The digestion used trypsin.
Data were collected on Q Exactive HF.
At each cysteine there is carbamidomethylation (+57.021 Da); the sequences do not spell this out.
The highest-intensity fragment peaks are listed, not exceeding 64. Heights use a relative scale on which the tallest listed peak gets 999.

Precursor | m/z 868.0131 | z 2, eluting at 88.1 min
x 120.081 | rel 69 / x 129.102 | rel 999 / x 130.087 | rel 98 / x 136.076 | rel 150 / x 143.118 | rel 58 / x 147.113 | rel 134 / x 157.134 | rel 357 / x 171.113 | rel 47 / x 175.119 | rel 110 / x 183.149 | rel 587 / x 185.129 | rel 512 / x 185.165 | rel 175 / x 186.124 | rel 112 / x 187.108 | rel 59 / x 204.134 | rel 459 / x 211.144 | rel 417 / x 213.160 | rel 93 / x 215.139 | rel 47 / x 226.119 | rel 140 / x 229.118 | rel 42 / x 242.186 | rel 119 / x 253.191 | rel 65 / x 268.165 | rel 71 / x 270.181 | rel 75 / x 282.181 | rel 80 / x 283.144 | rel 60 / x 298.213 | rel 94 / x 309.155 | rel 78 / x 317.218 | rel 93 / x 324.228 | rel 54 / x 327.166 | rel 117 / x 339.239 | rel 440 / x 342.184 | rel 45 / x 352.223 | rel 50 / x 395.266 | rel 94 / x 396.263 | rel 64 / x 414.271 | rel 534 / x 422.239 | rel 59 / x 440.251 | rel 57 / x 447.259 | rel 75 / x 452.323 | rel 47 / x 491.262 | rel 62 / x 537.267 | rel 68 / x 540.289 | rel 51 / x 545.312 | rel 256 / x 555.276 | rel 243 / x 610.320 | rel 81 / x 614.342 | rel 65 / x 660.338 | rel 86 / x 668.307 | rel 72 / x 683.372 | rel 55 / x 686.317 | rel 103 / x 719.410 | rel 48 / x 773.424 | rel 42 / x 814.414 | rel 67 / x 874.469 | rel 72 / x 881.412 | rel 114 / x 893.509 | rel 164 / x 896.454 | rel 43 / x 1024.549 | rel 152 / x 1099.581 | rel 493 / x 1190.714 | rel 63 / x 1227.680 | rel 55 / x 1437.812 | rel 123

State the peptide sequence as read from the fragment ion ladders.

Precursor m/z 868.0131 at 2+ works out to 1734.012 Da neutral mass.

Reading the y ions from the C-terminus, with water plus a proton (19.018) as the start:
y1 147.113: +128.095 = K
y2 204.134: +57.021 = G
y3 317.218: +113.084 = L/I
y4 414.271: +97.053 = P
y5 545.312: +131.041 = M
y6 660.338: +115.026 = D
y7 773.424: +113.086 = L/I
y8 874.469: +101.045 = T
y10 1099.581: +225.112 = possibly P + Q (order not shown)
y11 1227.680: +128.099 = K
y13 1437.812: +210.132 = possibly L/I + P (order not shown)
MH+ minus the last y ion: 297.21 = a stretch of undetermined residues

Beginning at a proton (1.007), read the b ions from the N-terminus:
b2 185.129: +184.122 = possibly A + L/I (order not shown)
b3 298.213: +113.084 = L/I
b4 395.266: +97.053 = P
b? 1190.714: +795.448 = a stretch of undetermined residues

From b 395.266, y 1227.680 and the neutral mass: 113.08 = L/I

The steps fix (184.122 Da)LPLK(225.112 Da)TLDMPLGK, where a mass stands for residues that they leave open. Read L as L or I.

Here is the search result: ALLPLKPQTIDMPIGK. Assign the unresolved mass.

AL accounts for the 184.122 gap (calc. 184.121).
PQ accounts for the 225.112 gap (calc. 225.111).
Total: 1734.011 Da calculated, 1734.012 Da from the precursor.

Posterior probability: 0.99
Peak assignments: y1-H2O at 129.10, y1-NH3 at 130.09, y1 at 147.11, a2 at 157.13, b2 at 185.13, y2-H2O at 186.12, y2-NH3 at 187.11, y2 at 204.13, int(PIG) at 268.17, b3 at 298.21, int(PQT-H2O) at 309.16, y3 at 317.22, int(LLP) at 324.23, int(PQT) at 327.17, int(PLK) at 339.24, int(MPI) at 342.18, b4 at 395.27, y4-H2O at 396.26, y4 at 414.27, int(PQTI) at 440.25, int(LPLK) at 452.32, y5 at 545.31, int(PQTID) at 555.28, y11^2+ at 614.34, y6 at 660.34, int(PQTIDM) at 686.32, y13^2+ at 719.41, y7 at 773.42, y8 at 874.47, y10 at 1099.58, b11 at 1190.71, y11 at 1227.68, y13 at 1437.81